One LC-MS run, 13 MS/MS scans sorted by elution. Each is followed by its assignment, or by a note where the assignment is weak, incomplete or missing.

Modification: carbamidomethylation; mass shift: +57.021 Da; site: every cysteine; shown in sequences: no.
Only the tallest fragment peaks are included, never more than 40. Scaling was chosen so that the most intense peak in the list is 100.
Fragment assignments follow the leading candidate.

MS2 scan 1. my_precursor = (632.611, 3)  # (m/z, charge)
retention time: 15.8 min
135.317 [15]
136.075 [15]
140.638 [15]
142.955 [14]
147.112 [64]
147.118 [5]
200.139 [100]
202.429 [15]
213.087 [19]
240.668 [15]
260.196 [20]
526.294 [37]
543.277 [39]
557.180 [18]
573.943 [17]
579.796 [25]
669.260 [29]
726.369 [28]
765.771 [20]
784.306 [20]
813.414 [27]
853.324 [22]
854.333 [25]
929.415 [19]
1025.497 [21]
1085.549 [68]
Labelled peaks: y1 at 147.112 | a2 at 200.139 | int(PD) at 213.087 | y2 at 260.196 | y4 at 526.294 | y6 at 726.369 | b7 at 784.306 | y7 at 813.414 | b8-H2O at 853.324 | y9 at 1025.497
Likeliest peptide: NICHGSDSPDSAEHELK (90%)
Cleavages seen: 7 of 16; Observed mass: 1894.811 Da

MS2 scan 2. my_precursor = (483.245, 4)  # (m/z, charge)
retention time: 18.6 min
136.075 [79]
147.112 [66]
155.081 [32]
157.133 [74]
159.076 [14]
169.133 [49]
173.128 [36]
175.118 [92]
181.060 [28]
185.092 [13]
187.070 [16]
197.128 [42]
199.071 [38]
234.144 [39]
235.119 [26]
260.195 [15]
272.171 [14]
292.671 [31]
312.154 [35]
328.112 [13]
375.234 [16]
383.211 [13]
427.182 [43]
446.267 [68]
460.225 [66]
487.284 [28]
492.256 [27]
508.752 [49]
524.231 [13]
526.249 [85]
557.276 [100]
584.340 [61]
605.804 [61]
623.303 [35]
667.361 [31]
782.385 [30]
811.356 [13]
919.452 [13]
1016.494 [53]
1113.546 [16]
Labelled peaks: a2 at 169.133 | y1 at 175.118 | b2 at 197.128 | int(PH) at 235.119 | int(PVD) at 312.154 | int(DDP) at 328.112 | y3 at 383.211 | int(PVDD) at 427.182 | y8^2+ at 460.225 | y9^2+ at 508.752 | int(PVDDP) at 524.231 | b5 at 526.249 | y10^2+ at 557.276 | y11^2+ at 605.804 | b6 at 623.303 | y6 at 667.361 | y7 at 782.385 | y8 at 919.452 | y9 at 1016.494 | y10 at 1113.546
Likeliest peptide: VPVDDPPPPPHDQGVAHR (99%)
Cleavages seen: 11 of 17; Observed mass: 1928.951 Da

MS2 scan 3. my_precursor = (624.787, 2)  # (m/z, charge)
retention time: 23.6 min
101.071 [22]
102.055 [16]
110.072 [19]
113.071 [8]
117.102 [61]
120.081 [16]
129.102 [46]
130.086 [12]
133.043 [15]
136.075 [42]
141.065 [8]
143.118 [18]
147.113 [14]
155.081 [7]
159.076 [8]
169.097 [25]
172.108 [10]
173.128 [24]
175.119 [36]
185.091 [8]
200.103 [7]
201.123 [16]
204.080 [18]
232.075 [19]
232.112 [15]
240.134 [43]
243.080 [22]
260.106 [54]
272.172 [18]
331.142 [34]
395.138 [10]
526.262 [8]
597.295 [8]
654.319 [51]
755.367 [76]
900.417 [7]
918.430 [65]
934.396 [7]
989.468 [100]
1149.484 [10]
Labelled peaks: imm. C(cam) at 133.043 | imm. Y at 136.075 | int(TG-H2O) at 141.065 | int(TG) at 159.076 | y1 at 175.119 | int(CA-CO) at 204.080 | int(CA) at 232.075 | a2 at 232.112 | b2 at 260.106 | b3 at 331.142 | int(CAY) at 395.138 | y4 at 526.262 | y5 at 597.295 | y6 at 654.319 | y7 at 755.367 | y8-H2O at 900.417 | y8 at 918.430 | y9 at 989.468
Likeliest peptide: VCAYTGATSYR (99%)
Cleavages seen: 7 of 10; Observed mass: 1247.559 Da

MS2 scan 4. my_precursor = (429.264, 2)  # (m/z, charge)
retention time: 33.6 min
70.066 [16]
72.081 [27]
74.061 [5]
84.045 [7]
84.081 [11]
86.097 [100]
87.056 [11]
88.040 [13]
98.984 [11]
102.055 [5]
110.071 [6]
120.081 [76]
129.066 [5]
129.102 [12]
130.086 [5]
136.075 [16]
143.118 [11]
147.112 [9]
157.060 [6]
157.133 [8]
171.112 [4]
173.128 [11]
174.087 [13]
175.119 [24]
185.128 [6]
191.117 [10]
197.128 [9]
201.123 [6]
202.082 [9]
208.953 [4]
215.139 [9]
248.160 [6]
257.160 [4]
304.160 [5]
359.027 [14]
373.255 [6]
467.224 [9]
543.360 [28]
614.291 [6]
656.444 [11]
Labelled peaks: imm. V at 72.081 | imm. L/I at 86.097 | a1 at 87.056 | int(LG-CO) at 143.118 | int(LG) at 171.112 | int(SL-CO) at 173.128 | a2 at 174.087 | y1 at 175.119 | int(SL) at 201.123 | b2 at 202.082 | y2-NH3 at 257.160 | y3 at 373.255 | y5 at 543.360 | y6 at 656.444
Likeliest peptide: NSLGLVVR (99%)
Cleavages seen: 4 of 7; Observed mass: 856.513 Da

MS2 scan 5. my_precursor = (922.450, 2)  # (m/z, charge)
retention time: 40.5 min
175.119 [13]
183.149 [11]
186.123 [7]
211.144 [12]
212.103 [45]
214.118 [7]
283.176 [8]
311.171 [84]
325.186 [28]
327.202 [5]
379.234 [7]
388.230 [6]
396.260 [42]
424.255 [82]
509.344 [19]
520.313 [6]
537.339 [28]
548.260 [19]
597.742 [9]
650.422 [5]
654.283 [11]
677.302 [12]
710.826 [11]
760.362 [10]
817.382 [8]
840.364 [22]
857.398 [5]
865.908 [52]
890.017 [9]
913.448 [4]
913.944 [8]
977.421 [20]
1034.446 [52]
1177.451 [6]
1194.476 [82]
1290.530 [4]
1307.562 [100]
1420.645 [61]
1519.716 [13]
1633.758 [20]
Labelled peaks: y1 at 175.119 | a2 at 183.149 | int(NV-CO) at 186.123 | b2 at 211.144 | int(PN) at 212.103 | int(NV) at 214.118 | int(PNV) at 311.171 | b3 at 325.186 | int(NVI) at 327.202 | y4 at 388.230 | a4 at 396.260 | b4 at 424.255 | a5 at 509.344 | b5-NH3 at 520.313 | b5 at 537.339 | y5 at 548.260 | y10^2+ at 597.742 | b6 at 650.422 | y11^2+ at 654.283 | y6 at 677.302 | y12^2+ at 710.826 | y13^2+ at 760.362 | y14^2+ at 817.382 | y7 at 840.364 | y15-NH3^2+ at 857.398 | y15^2+ at 865.908 | prec-H2O^2+ at 913.448 | prec-NH3^2+ at 913.944 | y8 at 977.421 | y9 at 1034.446 | y10-NH3 at 1177.451 | y10 at 1194.476 | y11-NH3 at 1290.530 | y11 at 1307.562 | y12 at 1420.645 | y13 at 1519.716 | y14 at 1633.758
Likeliest peptide: IPNVILCGHYECGGVR (99%)
Cleavages seen: 13 of 15; Observed mass: 1842.885 Da

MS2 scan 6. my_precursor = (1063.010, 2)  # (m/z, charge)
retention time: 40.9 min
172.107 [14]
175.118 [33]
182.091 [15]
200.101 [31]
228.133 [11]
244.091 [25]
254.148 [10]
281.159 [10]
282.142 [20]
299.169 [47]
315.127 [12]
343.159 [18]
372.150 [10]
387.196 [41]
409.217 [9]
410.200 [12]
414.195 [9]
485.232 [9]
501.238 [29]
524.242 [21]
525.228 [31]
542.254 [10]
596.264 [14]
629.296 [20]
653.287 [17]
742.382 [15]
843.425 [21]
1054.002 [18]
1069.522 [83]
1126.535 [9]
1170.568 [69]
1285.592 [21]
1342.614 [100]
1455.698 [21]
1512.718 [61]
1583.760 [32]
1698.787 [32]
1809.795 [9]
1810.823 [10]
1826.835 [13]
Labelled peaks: a2 at 172.107 | y1 at 175.118 | b2-H2O at 182.091 | b2 at 200.101 | int(VQ) at 228.133 | int(QD) at 244.091 | b3-H2O at 281.159 | b3-NH3 at 282.142 | b3 at 299.169 | int(QDA) at 315.127 | int(VQD) at 343.159 | int(QDAG) at 372.150 | y3 at 387.196 | b4-H2O at 409.217 | b4-NH3 at 410.200 | int(AVQD) at 414.195 | y4 at 501.238 | b5-H2O at 524.242 | b5-NH3 at 525.228 | b5 at 542.254 | b6-NH3 at 596.264 | y5 at 629.296 | b7-NH3 at 653.287 | y6 at 742.382 | y7 at 843.425 | prec-H2O^2+ at 1054.002 | y9 at 1069.522 | y10 at 1170.568 | y11 at 1285.592 | y12 at 1342.614 | y13 at 1455.698 | y14 at 1512.718 | y15 at 1583.760 | y16 at 1698.787 | y17 at 1826.835
Likeliest peptide: QAVQDAGLGDTPETLQNPDR (99%)
Cleavages seen: 16 of 19; Observed mass: 2124.005 Da

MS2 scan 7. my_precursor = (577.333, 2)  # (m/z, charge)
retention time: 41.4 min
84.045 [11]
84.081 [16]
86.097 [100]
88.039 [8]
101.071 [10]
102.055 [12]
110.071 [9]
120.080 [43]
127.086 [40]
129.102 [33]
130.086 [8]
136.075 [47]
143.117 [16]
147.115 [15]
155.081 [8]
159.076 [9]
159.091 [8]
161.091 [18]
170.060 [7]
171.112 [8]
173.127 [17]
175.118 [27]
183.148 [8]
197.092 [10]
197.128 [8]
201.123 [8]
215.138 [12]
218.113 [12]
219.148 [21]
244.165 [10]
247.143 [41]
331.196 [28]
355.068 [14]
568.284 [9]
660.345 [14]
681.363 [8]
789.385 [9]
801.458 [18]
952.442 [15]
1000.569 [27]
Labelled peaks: imm. K-NH3 at 84.081 | imm. L/I at 86.097 | imm. D at 88.039 | y1-H2O at 129.102 | y1-NH3 at 130.086 | a2 at 143.117 | y1 at 147.115 | b2 at 171.112
Likeliest peptide: LGGPAGVDLINK (60%)
Observed mass: 1152.651 Da

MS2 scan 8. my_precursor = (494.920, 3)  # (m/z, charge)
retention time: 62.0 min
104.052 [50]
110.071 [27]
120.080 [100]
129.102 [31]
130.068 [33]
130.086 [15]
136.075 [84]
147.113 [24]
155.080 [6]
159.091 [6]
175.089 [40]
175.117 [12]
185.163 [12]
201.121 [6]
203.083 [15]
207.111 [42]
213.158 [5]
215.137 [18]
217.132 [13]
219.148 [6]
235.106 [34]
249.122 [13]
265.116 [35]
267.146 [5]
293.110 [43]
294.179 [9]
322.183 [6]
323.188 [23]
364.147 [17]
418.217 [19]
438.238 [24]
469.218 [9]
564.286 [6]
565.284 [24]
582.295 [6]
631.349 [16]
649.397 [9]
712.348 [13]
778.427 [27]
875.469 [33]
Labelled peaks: imm. M at 104.052 | imm. H at 110.071 | imm. F at 120.080 | y1-H2O at 129.102 | y1-NH3 at 130.086 | imm. Y at 136.075 | y1 at 147.113 | a2 at 175.089 | int(SL) at 201.121 | b2 at 203.083 | int(AY-CO) at 207.111 | int(AY) at 235.106 | int(YE-CO) at 265.116 | int(YE) at 293.110 | y2 at 294.179 | int(AYE) at 364.147 | y7^2+ at 438.238 | int(PFHS) at 469.218 | y5 at 631.349 | y6 at 778.427 | y7 at 875.469
Likeliest peptide: MAYELPFHSLFK (99%)
Cleavages seen: 6 of 11; Observed mass: 1481.738 Da

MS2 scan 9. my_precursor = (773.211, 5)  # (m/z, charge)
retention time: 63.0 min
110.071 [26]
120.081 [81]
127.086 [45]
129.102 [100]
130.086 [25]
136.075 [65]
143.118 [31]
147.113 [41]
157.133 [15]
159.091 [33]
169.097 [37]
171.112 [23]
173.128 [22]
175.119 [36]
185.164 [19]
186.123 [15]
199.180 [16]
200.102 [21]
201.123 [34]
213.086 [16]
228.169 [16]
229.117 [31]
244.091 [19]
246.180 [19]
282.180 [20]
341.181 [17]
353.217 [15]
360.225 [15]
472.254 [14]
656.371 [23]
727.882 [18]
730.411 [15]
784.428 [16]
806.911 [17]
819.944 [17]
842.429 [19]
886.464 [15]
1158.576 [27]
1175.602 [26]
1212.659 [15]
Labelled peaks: y1-H2O at 129.102 | y1-NH3 at 130.086 | y1 at 147.113 | y2-H2O at 228.169 | y2 at 246.180 | int(PAI) at 282.180 | int(PDK) at 341.181 | int(PAIA) at 353.217 | y3 at 360.225 | b4 at 472.254 | b6 at 656.371 | b14^2+ at 727.882 | y7 at 730.411 | b15^2+ at 784.428 | y16^2+ at 806.911 | b16^2+ at 819.944 | y17^2+ at 842.429 | b8 at 886.464 | b11 at 1158.576 | y12 at 1212.659
Likeliest peptide: SRLDALTESNAKPAIAQAIVEAGLDDPDKAAAAVENVK (90%)
Cleavages seen: 14 of 37; Observed mass: 3861.019 Da

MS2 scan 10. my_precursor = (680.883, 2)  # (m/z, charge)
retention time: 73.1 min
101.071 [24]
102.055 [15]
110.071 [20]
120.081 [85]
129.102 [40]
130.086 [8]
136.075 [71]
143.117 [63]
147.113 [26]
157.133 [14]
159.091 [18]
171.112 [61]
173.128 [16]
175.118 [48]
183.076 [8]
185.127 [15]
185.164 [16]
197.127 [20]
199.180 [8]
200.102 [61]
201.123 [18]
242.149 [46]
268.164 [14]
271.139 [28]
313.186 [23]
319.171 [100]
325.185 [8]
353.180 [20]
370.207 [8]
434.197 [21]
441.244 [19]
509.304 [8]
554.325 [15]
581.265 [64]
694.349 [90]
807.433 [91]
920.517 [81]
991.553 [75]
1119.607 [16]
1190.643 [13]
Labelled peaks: imm. Q at 101.071 | imm. F at 120.081 | a2 at 143.117 | int(LA-CO) at 157.133 | b2 at 171.112 | y1 at 175.118 | int(LA) at 185.127 | int(AQ) at 200.102 | b3 at 242.149 | int(AQA) at 271.139 | int(LAQ) at 313.186 | y3 at 319.171 | b4-NH3 at 353.180 | b4 at 370.207 | y4 at 434.197 | b5 at 441.244 | b6 at 554.325 | y5 at 581.265 | y6 at 694.349 | y7 at 807.433 | y8 at 920.517 | y9 at 991.553 | y10 at 1119.607 | y11 at 1190.643
Likeliest peptide: GLAQALLLFDSGR (99%)
Cleavages seen: 10 of 12; Observed mass: 1359.751 Da

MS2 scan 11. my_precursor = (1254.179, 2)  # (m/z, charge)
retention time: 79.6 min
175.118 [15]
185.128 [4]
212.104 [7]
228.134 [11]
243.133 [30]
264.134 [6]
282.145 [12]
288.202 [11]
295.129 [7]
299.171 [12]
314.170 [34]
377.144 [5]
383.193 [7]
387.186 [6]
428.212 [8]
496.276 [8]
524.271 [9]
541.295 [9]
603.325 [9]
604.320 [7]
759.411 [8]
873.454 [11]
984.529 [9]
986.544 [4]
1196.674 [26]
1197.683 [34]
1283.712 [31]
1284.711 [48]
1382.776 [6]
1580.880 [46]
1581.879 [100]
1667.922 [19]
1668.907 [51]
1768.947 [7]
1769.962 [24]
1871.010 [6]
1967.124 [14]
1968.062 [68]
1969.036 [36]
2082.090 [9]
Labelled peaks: y1 at 175.118 | b2 at 243.133 | y2 at 288.202 | int(ALN) at 299.171 | b3 at 314.170 | int(PTTS) at 387.186 | int(EALN) at 428.212 | b5-NH3 at 524.271 | b5 at 541.295 | y4 at 603.325 | y6 at 759.411 | y7 at 873.454 | y8 at 986.544 | y10 at 1196.674 | y10 13C at 1197.683 | y11 at 1283.712 | y11 13C at 1284.711 | y12 at 1382.776 | y14 at 1580.880 | y15 at 1667.922 | y16 at 1768.947
Likeliest peptide: LEALNPTTSPTVSPLLNGVWELR (99%)
Cleavages seen: 15 of 22; Observed mass: 2506.343 Da

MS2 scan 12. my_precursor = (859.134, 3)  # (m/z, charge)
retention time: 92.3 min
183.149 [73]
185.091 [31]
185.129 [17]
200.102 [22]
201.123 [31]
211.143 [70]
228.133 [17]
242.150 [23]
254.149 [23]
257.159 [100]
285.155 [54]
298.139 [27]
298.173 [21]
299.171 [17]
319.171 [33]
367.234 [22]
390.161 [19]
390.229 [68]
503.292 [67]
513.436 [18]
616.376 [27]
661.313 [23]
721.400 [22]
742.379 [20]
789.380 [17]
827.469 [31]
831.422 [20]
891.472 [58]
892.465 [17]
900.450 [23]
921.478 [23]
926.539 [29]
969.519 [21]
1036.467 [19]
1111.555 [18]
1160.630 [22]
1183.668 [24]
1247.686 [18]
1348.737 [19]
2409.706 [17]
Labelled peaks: int(LAG) at 242.150 | b3-H2O at 254.149 | int(ISP) at 298.173 | y3 at 319.171 | y5 at 503.292 | y6 at 616.376 | b6 at 661.313 | y8-CH4SO at 827.469 | b8 at 831.422 | y8 at 891.472 | b9-H2O at 900.450 | y9-CH4SO at 926.539 | y11 at 1160.630 | y12 at 1247.686 | y13 at 1348.737
Likeliest peptide: GTLM[Oxidation]ELGISPIVTSGLVM[Oxidation]QLLAGSR (90%)
Cleavages seen: 9 of 24; Observed mass: 2574.380 Da

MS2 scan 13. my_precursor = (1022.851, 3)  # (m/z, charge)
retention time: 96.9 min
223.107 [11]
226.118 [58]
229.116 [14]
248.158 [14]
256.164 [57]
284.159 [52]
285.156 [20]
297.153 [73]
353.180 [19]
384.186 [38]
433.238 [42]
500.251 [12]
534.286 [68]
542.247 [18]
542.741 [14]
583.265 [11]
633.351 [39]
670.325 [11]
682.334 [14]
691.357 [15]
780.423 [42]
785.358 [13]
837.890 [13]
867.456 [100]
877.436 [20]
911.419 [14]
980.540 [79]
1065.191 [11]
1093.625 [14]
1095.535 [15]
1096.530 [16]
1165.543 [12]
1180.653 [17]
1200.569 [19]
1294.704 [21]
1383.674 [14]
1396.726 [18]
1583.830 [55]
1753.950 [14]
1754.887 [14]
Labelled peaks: int(PQ) at 226.118 | y2 at 248.158 | a3 at 256.164 | b3 at 284.159 | int(PQA) at 297.153 | int(PQAS) at 384.186 | y5 at 433.238 | y6 at 534.286 | y7 at 633.351 | y8 at 780.423 | y9 at 867.456 | y10 at 980.540 | y11 at 1093.625 | y12 at 1180.653 | y13 at 1294.704 | y28-NH3^2+ at 1383.674 | y16 at 1583.830 | y18 at 1753.950
Likeliest peptide: [Acetyl]-AAVPQASWNTGSTAVSTTNSLLSFVTGGATK (90%)
Cleavages seen: 13 of 30; Observed mass: 3065.531 Da

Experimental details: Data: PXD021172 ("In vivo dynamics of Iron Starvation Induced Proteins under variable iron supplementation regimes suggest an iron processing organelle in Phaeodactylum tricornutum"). Origin (species): Phaeodactylum tricornutum. The sample: material: cells. Proteins were cut into peptides with trypsin. The spectra were recorded on Q Exactive Plus.